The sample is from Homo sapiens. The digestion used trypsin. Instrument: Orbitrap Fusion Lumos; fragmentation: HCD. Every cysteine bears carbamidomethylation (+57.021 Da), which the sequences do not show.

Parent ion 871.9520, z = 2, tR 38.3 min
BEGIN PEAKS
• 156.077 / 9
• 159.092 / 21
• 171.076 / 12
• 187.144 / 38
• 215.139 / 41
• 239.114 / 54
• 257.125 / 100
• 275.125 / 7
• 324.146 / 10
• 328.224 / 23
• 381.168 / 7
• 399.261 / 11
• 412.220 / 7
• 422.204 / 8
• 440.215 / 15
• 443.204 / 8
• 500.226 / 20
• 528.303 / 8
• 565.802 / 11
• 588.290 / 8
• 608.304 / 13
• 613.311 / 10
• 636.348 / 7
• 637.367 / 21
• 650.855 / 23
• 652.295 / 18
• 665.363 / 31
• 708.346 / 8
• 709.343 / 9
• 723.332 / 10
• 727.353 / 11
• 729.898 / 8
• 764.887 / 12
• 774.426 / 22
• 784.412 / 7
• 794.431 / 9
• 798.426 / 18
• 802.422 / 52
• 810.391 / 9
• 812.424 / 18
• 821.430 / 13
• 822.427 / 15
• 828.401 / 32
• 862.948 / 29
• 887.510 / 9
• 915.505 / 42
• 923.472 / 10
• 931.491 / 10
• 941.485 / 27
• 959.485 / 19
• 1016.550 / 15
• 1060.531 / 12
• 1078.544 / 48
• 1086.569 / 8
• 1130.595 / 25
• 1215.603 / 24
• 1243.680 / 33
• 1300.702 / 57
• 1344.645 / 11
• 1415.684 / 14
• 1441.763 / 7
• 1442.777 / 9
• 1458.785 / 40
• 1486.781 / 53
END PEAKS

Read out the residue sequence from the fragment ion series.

At charge 2+, a precursor m/z of 871.9520 gives a neutral mass of 1741.889 Da.

From a start of water plus a proton (19.018), the y ions read from the C-terminal end:
y2 257.125: +238.107 = a gap that could be H + T
y3 443.204: +186.079 = W
y4 500.226: +57.022 = G
y5 613.311: +113.085 = L/I
y6 727.353: +114.042 = N
y7 828.401: +101.048 = T
y8 941.485: +113.084 = L/I
y9 1078.544: +137.059 = H
y10 1215.603: +137.059 = H
y11 1344.645: +129.042 = E
y12 1415.684: +71.039 = A
From the end of the y ladder to the whole peptide (MH+): 327.21 = residues not identified by this step

Take a proton (1.007) as the start and read the b series from the N-terminus:
b2 215.139: +214.132 = a gap that could be L/I + T
b3 328.224: +113.085 = L/I
b4 399.261: +71.037 = A
b5 528.303: +129.042 = E
b6 665.363: +137.060 = H
b7 802.422: +137.059 = H
b8 915.505: +113.083 = L/I
b9 1016.550: +101.045 = T
b10 1130.595: +114.045 = N
b11 1243.680: +113.085 = L/I
b12 1300.702: +57.022 = G
b13 1486.781: +186.079 = W
Beyond the last b ion, up to the whole peptide (MH+, less water): 238.11 = a gap that could be H + T

Together the steps give [214.132 Da]LAEHHLTNLGW[238.107 Da], with each open stretch written as its mass. Mass does not tell L from I, so L stands for either.

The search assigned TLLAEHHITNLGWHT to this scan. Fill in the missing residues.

The gap of 214.132 is TL, calculated 214.132.
The gap of 238.107 is HT, calculated 238.107.
Whole peptide: calculated 1741.890 Da, measured 1741.889.

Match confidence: 99%
What each peak is:
immonium W 159.092
a2 187.144
b2 215.139
y2-H2O 239.114
y2 257.125
internal HH 275.125
internal WH 324.146
b3 328.224
internal GWH 381.168
b4 399.261
y3 443.204
y4 500.226
b5 528.303
b10^2 565.802
y10^2 608.304
y5 613.311
a6 637.367
b12^2 650.855
b6 665.363
y12^2 708.346
y6-H2O 709.343
y6 727.353
y13^2 764.887
a7 774.426
b7-H2O 784.412
b7 802.422
y7-H2O 810.391
b14^2 812.424
y14^2 821.430
y7 828.401
prec-H2O^2 862.948
a8 887.510
b8 915.505
y8-H2O 923.472
y8 941.485
b9 1016.550
y9-H2O 1060.531
y9 1078.544
b10 1130.595
y10 1215.603
b11 1243.680
b12 1300.702
y11 1344.645
y12 1415.684
a13 1458.785
b13 1486.781